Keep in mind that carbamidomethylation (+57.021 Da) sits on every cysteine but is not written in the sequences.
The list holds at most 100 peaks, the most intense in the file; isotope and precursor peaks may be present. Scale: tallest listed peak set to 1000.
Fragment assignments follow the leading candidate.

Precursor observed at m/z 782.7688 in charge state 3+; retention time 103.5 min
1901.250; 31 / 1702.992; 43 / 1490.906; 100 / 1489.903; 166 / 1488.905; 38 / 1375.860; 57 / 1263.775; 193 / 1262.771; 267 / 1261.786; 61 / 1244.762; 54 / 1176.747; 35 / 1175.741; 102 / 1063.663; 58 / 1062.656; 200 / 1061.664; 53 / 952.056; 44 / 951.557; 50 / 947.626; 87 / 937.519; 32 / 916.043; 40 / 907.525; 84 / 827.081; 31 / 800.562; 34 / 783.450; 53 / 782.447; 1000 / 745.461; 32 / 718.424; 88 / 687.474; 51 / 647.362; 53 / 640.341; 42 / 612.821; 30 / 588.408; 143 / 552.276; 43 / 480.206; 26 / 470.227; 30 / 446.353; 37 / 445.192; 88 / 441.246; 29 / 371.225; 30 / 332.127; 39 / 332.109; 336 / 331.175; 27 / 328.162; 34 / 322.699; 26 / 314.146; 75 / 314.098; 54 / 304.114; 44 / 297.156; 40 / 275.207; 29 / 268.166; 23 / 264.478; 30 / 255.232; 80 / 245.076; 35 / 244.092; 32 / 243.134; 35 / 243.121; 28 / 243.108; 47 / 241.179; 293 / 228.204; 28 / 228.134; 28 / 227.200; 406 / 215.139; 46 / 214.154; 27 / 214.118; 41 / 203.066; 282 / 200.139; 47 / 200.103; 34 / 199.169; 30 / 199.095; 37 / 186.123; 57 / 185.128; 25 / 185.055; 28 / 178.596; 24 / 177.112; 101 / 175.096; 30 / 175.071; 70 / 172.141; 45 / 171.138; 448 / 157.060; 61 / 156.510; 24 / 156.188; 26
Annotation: y2 +KK at 275.207, y5 +SLL at 588.408, y6 +V at 687.474, y7 +L at 800.562, y8 +F at 947.626, y9 +N[Deamidated] at 1062.656, y10 +I at 1175.741, y11 +S at 1262.771, y12 +L at 1375.860, y13 +N at 1489.903, y13^2 at 745.461, y15 +NV at 1702.992, y16^2 +Q at 916.043, y17^2 +A at 951.557, b2 +SD at 203.066, b3 +E at 332.109, b4 +L at 445.192, y11-H2O at 1244.762, y16-NH3^2 at 907.525, b2-H2O at 185.055, b3-H2O at 314.098, a2 at 175.071, a3 at 304.114, int. LA at 185.128, int. NV-CO at 186.123, int. AQ at 200.103, int. NL-CO at 200.139, int. NV at 214.118, int. EL-CO at 215.139, int. NL at 228.134, int. QN at 243.108, int. EL at 243.134, int. DE at 245.076, int. AQN at 314.146, int. NVN at 328.162, int. NVNL at 441.246, y17^2+i at 952.056, y9+i at 1063.663, y10+i at 1176.747, y11+i at 1263.775, y13+i at 1490.906
Top candidate: SDELAQNVNLSIN[Deamidated]FLVSLLKK
Estimated probability: 0.99
Alternative assignments: none
Mods: deamidation on N13
Calculated mass: 2345.2842 Da
Precursor mass error: +0.1 ppm
Explained intensity: 48%
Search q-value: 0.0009
Protein: Large ribosomal subunit protein uL1 (RpL10Ab, Q9VTP4)
Organism: Drosophila melanogaster
Observed mass: 2345.285 Da

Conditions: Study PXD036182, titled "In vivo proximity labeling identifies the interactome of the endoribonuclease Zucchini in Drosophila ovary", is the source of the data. Source organism: Drosophila melanogaster. The sample: material: ovary; extract: streptavidin-enriched biotinylated peptides. Enzyme used for proteolysis: trypsin. Note that the data were acquired on Orbitrap Eclipse with HCD fragmentation.